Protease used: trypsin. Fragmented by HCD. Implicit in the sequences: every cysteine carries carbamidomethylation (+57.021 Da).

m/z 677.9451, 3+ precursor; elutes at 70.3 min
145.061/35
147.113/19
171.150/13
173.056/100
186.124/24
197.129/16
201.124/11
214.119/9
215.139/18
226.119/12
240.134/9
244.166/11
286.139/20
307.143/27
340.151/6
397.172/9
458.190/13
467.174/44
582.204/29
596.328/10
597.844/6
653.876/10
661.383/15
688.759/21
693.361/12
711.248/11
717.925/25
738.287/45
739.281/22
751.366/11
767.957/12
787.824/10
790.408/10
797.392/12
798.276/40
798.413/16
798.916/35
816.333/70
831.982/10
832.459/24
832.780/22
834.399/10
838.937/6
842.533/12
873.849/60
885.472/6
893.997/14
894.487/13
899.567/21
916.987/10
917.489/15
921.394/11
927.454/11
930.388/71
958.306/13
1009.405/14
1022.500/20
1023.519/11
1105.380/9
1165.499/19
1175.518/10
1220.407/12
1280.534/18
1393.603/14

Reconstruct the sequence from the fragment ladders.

A neutral mass of 2030.813 Da follows from the precursor at m/z 677.9451 with charge 3+.

y series, read from the C-terminus, beginning at water plus a proton (19.018):
y1 147.113: +128.095 = K
y2 307.143: +160.030 = C(+57.02)
y3 467.174: +160.031 = C(+57.02)
y4 582.204: +115.030 = D
y5 711.248: +129.044 = E
y6 798.276: +87.028 = S
y7 958.306: +160.030 = C(+57.02)
y8 1105.380: +147.074 = F
y9 1220.407: +115.027 = D
What is left from the last y ion to MH+: 811.41 = an unread stretch

Take a proton (1.007) as the start and read the b series from the N-terminus:
b? 173.056: +172.049 = a gap consistent with D + G
b? 286.139: +113.083 = L/I
b? 458.190: +172.051 = a gap consistent with D + G
b? 927.454: +469.264 = an unread stretch

Given the precursor mass, the b ion at 458.190 and the y ion at 1220.407 break bonds that are 354.23 apart: an unread stretch

Putting the steps together: [172.049 Da]L[172.051 Da][354.23 Da]DFCSEDCCK. This is not a full sequence. Any L could be I.

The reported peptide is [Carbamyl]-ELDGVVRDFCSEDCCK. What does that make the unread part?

Gap 172.049 -> [Carbamyl]-E (172.048)
Gap 172.051 -> DG (172.048)
Gap 354.23 -> VVR (354.238)
Calculated mass 2030.813 Da; observed 2030.813 Da.

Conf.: very strong, 99%
Annotation: a1 at 145.061 | y1 at 147.113 | b1 at 173.056 | b2 at 286.139 | y2 at 307.143 | b4 at 458.190 | y3 at 467.174 | y4 at 582.204 | y10^2 at 688.759 | y5 at 711.248 | y11^2 at 738.287 | y12^2 at 787.824 | y6 at 798.276 | y13^2 at 816.333 | y14^2 at 873.849 | y15-18^2 at 921.394 | b8 at 927.454 | y15^2 at 930.388 | y7 at 958.306 | y8 at 1105.380 | y9 at 1220.407